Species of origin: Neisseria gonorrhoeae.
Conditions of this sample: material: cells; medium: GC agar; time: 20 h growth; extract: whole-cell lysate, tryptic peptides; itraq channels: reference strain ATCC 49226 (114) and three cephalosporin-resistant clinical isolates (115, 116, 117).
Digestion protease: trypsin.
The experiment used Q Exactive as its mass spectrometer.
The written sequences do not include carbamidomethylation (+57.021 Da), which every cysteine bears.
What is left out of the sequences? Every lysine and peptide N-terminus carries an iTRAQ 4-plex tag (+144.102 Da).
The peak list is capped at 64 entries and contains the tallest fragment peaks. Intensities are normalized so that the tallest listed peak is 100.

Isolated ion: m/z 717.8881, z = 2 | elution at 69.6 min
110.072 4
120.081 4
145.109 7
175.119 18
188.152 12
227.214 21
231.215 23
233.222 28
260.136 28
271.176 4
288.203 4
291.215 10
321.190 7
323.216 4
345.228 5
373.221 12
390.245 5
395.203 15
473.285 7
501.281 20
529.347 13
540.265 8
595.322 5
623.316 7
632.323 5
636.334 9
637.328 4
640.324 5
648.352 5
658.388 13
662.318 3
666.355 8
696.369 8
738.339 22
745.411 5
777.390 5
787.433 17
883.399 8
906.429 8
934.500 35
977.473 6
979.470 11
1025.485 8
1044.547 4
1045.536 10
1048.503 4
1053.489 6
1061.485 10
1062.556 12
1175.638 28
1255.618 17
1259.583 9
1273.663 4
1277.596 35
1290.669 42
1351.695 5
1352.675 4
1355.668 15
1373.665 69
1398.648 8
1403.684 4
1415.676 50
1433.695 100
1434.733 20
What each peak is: 175.119 is y1, 288.203 is y2, 529.347 is y5, 658.388 is y6, 787.433 is y7, 934.500 is y8, 1062.556 is y9, 1175.638 is y10, 260.136 is b1, 373.221 is b2, 501.281 is b3, 648.352 is b4, 777.390 is b5, 906.429 is b6, 977.473 is b7, 1048.503 is b8, 271.176 is y2-NH3, 321.190 is y6-NH3^2, 1044.547 is y9-H2O, 1045.536 is y9-NH3, 345.228 is a2, 473.285 is a3, 120.081 is immonium F, 145.109 is intact tag
Assignment: DLQFEEAAVLR 0.99
Mods: only the fixed ones | Elemental formula: C61[13C]3H103N16[15N]O20 | Precursor error: -1.4 ppm | Cleavages seen: 10 of 10 | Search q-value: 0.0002 | Source protein: UvrABC system protein B (uvrB, Q50939) | Residues: 650-660 | Neutral mass: 1433.762 Da